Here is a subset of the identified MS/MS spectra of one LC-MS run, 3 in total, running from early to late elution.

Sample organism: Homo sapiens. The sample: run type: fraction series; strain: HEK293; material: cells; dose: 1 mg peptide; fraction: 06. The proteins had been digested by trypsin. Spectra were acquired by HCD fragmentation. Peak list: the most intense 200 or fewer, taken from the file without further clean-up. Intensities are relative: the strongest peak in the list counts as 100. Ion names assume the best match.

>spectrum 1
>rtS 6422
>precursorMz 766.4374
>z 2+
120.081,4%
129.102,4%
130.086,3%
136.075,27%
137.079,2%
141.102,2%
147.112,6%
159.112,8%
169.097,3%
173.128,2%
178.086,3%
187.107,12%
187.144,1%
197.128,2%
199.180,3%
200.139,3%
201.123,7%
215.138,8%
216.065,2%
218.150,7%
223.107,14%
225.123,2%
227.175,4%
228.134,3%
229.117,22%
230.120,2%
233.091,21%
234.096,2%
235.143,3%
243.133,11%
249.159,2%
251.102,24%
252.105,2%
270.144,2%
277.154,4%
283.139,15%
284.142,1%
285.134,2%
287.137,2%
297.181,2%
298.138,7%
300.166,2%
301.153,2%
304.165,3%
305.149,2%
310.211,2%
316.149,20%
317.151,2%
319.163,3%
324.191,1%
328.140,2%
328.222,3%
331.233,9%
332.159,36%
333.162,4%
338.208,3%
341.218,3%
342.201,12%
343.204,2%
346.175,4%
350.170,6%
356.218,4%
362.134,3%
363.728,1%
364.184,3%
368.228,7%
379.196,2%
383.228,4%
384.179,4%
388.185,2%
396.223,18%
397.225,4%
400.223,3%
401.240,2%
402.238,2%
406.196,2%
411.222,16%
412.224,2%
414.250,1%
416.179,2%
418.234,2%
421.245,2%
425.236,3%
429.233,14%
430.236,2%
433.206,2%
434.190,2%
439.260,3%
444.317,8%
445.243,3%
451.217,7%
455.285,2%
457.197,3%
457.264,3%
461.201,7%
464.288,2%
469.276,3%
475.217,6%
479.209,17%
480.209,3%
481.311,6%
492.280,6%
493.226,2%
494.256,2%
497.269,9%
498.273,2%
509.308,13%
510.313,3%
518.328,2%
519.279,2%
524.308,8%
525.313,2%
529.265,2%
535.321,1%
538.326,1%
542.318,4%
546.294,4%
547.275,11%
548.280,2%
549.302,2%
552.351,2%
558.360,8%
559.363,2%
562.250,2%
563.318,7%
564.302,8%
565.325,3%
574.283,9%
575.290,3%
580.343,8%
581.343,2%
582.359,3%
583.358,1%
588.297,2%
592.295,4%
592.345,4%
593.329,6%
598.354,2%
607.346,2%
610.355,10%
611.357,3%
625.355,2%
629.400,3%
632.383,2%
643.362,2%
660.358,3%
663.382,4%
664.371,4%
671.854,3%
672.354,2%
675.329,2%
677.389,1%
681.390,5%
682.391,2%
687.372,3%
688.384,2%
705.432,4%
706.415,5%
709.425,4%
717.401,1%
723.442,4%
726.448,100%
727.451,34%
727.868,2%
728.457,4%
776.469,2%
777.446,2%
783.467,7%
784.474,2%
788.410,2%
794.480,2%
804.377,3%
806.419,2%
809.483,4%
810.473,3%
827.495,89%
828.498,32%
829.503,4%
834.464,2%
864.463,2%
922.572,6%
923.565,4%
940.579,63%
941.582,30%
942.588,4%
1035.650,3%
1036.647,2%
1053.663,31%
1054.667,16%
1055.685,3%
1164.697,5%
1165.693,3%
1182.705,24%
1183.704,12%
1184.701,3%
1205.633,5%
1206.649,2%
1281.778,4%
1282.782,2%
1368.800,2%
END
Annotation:
y1 +K 147.112
y2 +A 218.150
y3 +L 331.233
y4 +L 444.317
y5 +N 558.360
y6 +A 629.400
y7 +P 726.448
y7++ 363.728
y8 +T 827.495
y8++ 414.250
y9 +L 940.579
y10 +L 1053.663
y11 +Q(+0.98) 1182.705
y12 +V 1281.778
y13 +S 1368.800
b2 +YS 251.102
b3 +V 350.170
b4 +Q(+0.98) 479.209
b5 +L 592.295
b7 +LT 806.419
y1-H2O 129.102
y1-NH3 130.086
y2-H2O 200.139
y2-NH3 201.123
y7-NH3 709.425
y8-H2O 809.483
y8-NH3 810.473
y9-H2O 922.572
y10-H2O 1035.650
y10-H2O++ 518.328
y11-H2O 1164.697
y12-H2O++ 632.383
b2-H2O 233.091
b3-H2O 332.159
b4-H2O 461.201
b5-H2O 574.283
b6-H2O 687.372
b7-H2O 788.410
a2 223.107
a4 451.217
a5 564.302
internal PA-CO 141.102
internal SV-CO 159.112
internal PA 169.097
internal SV 187.107
internal LT-CO 187.144
internal LT-H2O 197.128
internal LL-CO 199.180
internal LT 215.138
internal LL 227.175
internal NL 228.134
internal VQ(+0.98) 229.117
internal Q(+0.98)L 243.133
internal TPA 270.144
internal PAN 283.139
internal SVQ(+0.98)-H2O 298.138
internal LLT-H2O 310.211
internal SVQ(+0.98) 316.149
internal LLT 328.222
internal NLL 341.218
internal VQ(+0.98)L 342.201
internal Q(+0.98)LL 356.218
internal LTPA 383.228
internal PANL 396.223
internal SVQ(+0.98)L 429.233
internal VQ(+0.98)LL 455.285
internal Q(+0.98)LLT 457.264
internal PANLL 509.308
internal PANLLA 580.343
imm(Y) 136.075
imm(Y) isotope 137.079
internal VQ(+0.98) isotope 230.120
b2-H2O isotope 234.096
b2 isotope 252.105
internal PAN isotope 284.142
internal SVQ(+0.98) isotope 317.151
b3-H2O isotope 333.162
internal VQ(+0.98)L isotope 343.204
internal PANL isotope 397.225
internal SVQ(+0.98)L isotope 430.236
b4 isotope 480.209
internal PANLL isotope 510.313
y5 isotope 559.363
b5-H2O isotope 575.290
internal PANLLA isotope 581.343
y7 isotope 727.451
y7 2nd isotope 728.457
y8 isotope 828.498
y8 2nd isotope 829.503
y9 isotope 941.582
y9 2nd isotope 942.588
y10-H2O isotope 1036.647
y10 isotope 1054.667
y11-H2O isotope 1165.693
y11 isotope 1183.704
y11 2nd isotope 1184.701
y12 isotope 1282.782
Leading candidate: YSVQ(+0.98)LLTPANLLAK
Confidence: high, 99%
Chemical formula: C71H118N16O21; Organism: Homo sapiens; Observed mass: 1530.860 Da

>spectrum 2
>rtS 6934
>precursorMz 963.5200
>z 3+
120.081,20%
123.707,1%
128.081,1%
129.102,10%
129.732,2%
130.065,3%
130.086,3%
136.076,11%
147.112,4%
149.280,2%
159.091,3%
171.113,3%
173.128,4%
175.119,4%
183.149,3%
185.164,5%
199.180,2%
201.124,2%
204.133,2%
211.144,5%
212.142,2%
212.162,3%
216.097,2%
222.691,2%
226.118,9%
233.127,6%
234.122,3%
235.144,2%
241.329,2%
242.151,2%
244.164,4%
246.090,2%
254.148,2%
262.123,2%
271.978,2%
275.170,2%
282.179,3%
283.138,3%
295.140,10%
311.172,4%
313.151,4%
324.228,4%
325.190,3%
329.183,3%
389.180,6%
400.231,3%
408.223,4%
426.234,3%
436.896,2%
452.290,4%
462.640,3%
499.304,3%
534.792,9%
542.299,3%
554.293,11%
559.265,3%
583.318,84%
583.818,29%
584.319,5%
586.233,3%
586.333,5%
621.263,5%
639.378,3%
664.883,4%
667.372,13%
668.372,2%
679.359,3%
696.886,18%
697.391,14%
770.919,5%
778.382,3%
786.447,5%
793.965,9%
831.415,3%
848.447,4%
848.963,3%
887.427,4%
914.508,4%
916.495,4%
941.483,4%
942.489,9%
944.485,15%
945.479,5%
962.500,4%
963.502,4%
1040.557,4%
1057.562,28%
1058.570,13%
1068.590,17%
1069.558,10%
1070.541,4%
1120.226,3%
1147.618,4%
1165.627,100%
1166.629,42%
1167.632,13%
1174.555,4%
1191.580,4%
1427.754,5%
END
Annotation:
y1 +R 175.119
y4 +GAP 400.231
y5 +V 499.304
y6 +S 586.333
y8 +SL 786.447
y9 +Q 914.508
y11 +PG 1068.590
y11++ 534.792
y12 +P 1165.627
y12++ 583.318
y18++ 916.495
b6 621.263
b8 +PL 831.415
b9 +I 944.485
b10 +L 1057.562
y12-H2O 1147.618
b10-NH3 1040.557
internal SI-CO 173.128
internal PL-CO 183.149
internal SI 201.124
internal PL 211.144
internal QS 216.097
internal QP 226.118
internal IQ 242.151
internal PGQ 283.138
internal PQS-H2O 295.140
internal QSI-H2O 311.172
internal PQS 313.151
internal PLI 324.228
internal VGAP 325.190
internal QSI 329.183
internal LPQS 426.234
internal QPLI 452.290
internal PQSIQ 554.293
imm(Y) 136.076
y12++ isotope 583.818
y12++ 2nd isotope 584.319
b10 isotope 1058.570
y12 isotope 1166.629
y12 2nd isotope 1167.632
Leading candidate: YGSGQQPLILPQSIQLPPGQSLSVGAPR
Confidence: fairly high, 90%
Chemical formula: C129H210N36O39; Organism: Homo sapiens; Observed mass: 2887.538 Da

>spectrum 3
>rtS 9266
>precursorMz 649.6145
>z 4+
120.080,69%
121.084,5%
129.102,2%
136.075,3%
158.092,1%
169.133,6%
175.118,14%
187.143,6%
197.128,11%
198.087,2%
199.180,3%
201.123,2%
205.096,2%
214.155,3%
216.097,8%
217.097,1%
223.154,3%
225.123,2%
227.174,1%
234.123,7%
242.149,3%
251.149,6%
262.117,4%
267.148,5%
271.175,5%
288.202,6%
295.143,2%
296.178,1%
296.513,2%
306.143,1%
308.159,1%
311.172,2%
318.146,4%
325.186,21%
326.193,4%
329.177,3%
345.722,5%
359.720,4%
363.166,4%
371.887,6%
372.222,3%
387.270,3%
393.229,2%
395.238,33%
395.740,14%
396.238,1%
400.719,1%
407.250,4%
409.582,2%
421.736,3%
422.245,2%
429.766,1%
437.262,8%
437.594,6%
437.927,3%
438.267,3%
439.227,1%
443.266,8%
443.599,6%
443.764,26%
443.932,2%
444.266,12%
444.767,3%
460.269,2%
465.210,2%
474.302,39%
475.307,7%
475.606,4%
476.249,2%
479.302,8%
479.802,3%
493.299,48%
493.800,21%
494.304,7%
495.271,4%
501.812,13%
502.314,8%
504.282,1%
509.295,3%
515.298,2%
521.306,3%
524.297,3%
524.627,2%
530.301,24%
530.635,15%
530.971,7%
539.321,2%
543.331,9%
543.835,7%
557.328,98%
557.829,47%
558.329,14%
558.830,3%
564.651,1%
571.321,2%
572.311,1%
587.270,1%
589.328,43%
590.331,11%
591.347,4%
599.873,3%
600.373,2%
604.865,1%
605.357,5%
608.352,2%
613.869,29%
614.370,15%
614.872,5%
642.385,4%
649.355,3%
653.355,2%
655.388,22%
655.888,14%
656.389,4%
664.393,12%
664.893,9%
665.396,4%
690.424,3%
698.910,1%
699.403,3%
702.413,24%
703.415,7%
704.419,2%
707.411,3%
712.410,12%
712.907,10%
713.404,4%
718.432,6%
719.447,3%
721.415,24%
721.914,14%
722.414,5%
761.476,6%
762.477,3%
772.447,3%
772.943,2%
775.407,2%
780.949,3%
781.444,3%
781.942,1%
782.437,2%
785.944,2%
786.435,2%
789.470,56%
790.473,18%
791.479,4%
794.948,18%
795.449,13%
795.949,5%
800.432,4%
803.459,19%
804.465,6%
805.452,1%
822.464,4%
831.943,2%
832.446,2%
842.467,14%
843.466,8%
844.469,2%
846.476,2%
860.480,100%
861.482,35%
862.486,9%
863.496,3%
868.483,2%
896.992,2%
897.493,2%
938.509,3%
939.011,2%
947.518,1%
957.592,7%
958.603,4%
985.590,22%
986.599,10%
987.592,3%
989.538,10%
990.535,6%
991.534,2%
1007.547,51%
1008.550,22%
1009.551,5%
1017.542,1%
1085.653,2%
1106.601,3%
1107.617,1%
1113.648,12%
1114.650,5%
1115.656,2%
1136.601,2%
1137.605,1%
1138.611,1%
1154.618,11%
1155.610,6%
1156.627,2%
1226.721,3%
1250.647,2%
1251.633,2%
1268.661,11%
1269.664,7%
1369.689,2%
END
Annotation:
y1 +R 175.118
y2 +L 288.202
y3 +V 387.270
y4 +S 474.302
y5 +D 589.328
y6 +L 702.413
y7 +T 803.459
y8 +G 860.480
y9 +F 1007.547
y9++ 504.282
y10 +F 1154.618
y11 +N 1268.661
y21+++ 782.437
b2 +HL 251.149
b3 +R 407.250
b6 +PTL 718.432
b6++ 359.720
b7 +A 789.470
b7++ 395.238
b8++ +P 443.764
b8+++ 296.178
b9 +V 985.590
b9++ 493.299
b10 +Q 1113.648
b10++ 557.328
b10+++ 371.887
b11 +L 1226.721
b11++ 613.869
b11+++ 409.582
b12++ +T 664.393
b12+++ 443.266
b13++ +N 721.415
b14++ +F 794.948
b14+++ 530.301
b15++ +F 868.483
b16++ +G 896.992
b17++ +T 947.518
y1-NH3 158.092
y2-NH3 271.175
y5-H2O 571.321
y7-NH3 786.435
y7-H2O++ 393.229
y8-H2O 842.467
y8-H2O++ 421.736
y9-H2O 989.538
y9-H2O++ 495.271
y10-H2O 1136.601
y11-H2O 1250.647
y11-NH3 1251.633
b7-NH3 772.447
b11-H2O++ 604.865
b12-H2O++ 655.388
b13-H2O++ 712.410
b14-H2O++ 785.944
b17-H2O++ 938.509
a2 223.154
a7 761.476
a9 957.592
a10 1085.653
internal PV-CO 169.133
internal PV 197.128
internal TN-H2O 198.087
internal FG 205.096
internal QL-CO 214.155
internal TN 216.097
internal NF-CO 234.123
internal QL 242.149
internal NF 262.117
internal FF-CO 267.148
internal FF 295.143
internal FGT 306.143
internal PVQ 325.186
internal TNF 363.166
internal PVQL 438.267
internal LTNF 476.249
internal PVQLT 539.321
internal PVQLTN 653.355
imm(F) 120.080
imm(F) isotope 121.084
b10+++ isotope 372.222
b7++ isotope 395.740
b7++ 2nd isotope 396.238
b12+++ isotope 443.599
b12+++ 2nd isotope 443.932
b8++ isotope 444.266
b8++ 2nd isotope 444.767
y4 isotope 475.307
b9++ isotope 493.800
b9++ 2nd isotope 494.304
b14+++ isotope 530.635
b14+++ 2nd isotope 530.971
b10++ isotope 557.829
b10++ 2nd isotope 558.329
b10++ 3rd isotope 558.830
y5 isotope 590.331
b11++ isotope 614.370
b11++ 2nd isotope 614.872
b12-H2O++ isotope 655.888
b12-H2O++ 2nd isotope 656.389
b12++ isotope 664.893
b12++ 2nd isotope 665.396
y6 isotope 703.415
y6 2nd isotope 704.419
b13-H2O++ isotope 712.907
b13-H2O++ 2nd isotope 713.404
b13++ isotope 721.914
b13++ 2nd isotope 722.414
a7 isotope 762.477
b7 isotope 790.473
b7 2nd isotope 791.479
b14++ isotope 795.449
b14++ 2nd isotope 795.949
y7 isotope 804.465
y8-H2O isotope 843.466
y8-H2O 2nd isotope 844.469
y8 isotope 861.482
y8 2nd isotope 862.486
y8 3rd isotope 863.496
b16++ isotope 897.493
b17-H2O++ isotope 939.011
a9 isotope 958.603
b9 isotope 986.599
y9-H2O isotope 990.535
y9-H2O 2nd isotope 991.534
y9 isotope 1008.550
y9 2nd isotope 1009.551
b10 isotope 1114.650
b10 2nd isotope 1115.656
y10-H2O isotope 1137.605
y10-H2O 2nd isotope 1138.611
y11 isotope 1269.664
Leading candidate: HLRPTLAPVQLTNFFGTLDSVLR
Confidence: high, 99%
Chemical formula: C119H191N33O32; Organism: Homo sapiens; Observed mass: 2594.429 Da